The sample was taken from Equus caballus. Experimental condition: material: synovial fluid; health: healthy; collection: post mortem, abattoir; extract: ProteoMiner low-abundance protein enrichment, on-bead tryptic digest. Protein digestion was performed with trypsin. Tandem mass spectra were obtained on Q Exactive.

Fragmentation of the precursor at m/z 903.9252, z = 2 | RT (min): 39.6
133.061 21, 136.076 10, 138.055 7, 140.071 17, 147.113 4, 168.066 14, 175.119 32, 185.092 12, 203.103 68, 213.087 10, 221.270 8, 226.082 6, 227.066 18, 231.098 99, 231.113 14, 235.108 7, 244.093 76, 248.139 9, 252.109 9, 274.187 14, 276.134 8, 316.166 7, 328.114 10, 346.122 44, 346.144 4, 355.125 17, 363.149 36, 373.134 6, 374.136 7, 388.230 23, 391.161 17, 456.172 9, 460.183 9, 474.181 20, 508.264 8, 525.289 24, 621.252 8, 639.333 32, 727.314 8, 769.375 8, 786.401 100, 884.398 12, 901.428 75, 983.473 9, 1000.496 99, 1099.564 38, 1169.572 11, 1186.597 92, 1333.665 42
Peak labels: y1 at 175.12, a2 at 203.10, b2-H2O at 213.09, b2 at 231.10, internal FS at 235.11, internal DQ at 244.09, internal QF-CO at 248.14, internal NH at 252.11, y2 at 274.19, internal QF at 276.13, b3-H2O at 328.11, b3 at 346.12, internal EDQ-H2O at 355.13, internal EDQ at 373.13, y3 at 388.23, internal DQF at 391.16, b4-H2O at 456.17, b4 at 474.18, y4-NH3 at 508.26, y4 at 525.29, b5 at 621.25, y5 at 639.33, y6-NH3 at 769.38, y6 at 786.40, y7-NH3 at 884.40, y7 at 901.43, y8-NH3 at 983.47, y8 at 1000.50, y9 at 1099.56, y10-NH3 at 1169.57, y10 at 1186.60, y11 at 1333.67
Call: TEDQFSVVDFNHNVR (99%)
Modifications: none
Calculated monoisotopic mass: 1805.8333 Da
Precursor error: +1.4 ppm
Intensity explained: 84%
From protein: Inter-alpha-trypsin inhibitor heavy chain 2 (ITIH2, F7DAF6)
Location: 342-356
Stretches of unproven order: T1-E2